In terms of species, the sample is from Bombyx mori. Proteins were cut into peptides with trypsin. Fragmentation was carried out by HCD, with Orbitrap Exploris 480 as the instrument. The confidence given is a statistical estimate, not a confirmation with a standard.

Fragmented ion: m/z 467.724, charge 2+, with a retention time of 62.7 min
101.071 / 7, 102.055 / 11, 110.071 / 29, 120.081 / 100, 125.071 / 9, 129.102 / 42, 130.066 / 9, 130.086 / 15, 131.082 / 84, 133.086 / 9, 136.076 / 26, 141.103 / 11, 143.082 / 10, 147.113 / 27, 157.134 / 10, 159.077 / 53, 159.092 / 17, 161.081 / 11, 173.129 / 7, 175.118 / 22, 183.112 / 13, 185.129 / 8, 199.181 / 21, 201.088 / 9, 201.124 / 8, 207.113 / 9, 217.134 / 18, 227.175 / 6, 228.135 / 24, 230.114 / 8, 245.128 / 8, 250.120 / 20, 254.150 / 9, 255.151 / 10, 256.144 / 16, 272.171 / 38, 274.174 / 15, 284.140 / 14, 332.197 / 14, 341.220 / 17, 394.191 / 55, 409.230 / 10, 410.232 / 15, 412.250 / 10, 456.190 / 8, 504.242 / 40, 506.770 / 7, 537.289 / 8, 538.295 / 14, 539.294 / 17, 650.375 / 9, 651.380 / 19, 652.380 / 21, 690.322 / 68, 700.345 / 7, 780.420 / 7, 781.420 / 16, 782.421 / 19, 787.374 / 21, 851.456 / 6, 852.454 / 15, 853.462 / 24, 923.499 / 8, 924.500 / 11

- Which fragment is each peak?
  147.113 y1 +K
504.242 y5
690.322 y6 +W
787.374 y7 +P
394.191 y7^2
245.128 b2 +FP
129.102 y1-H2O
130.086 y1-NH3
217.134 a2
456.190 internal-PWGD
101.071 Imm-Q
120.081 Imm-F
159.092 Imm-W

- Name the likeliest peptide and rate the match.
  1. FPWGDGQK, near certain, 99%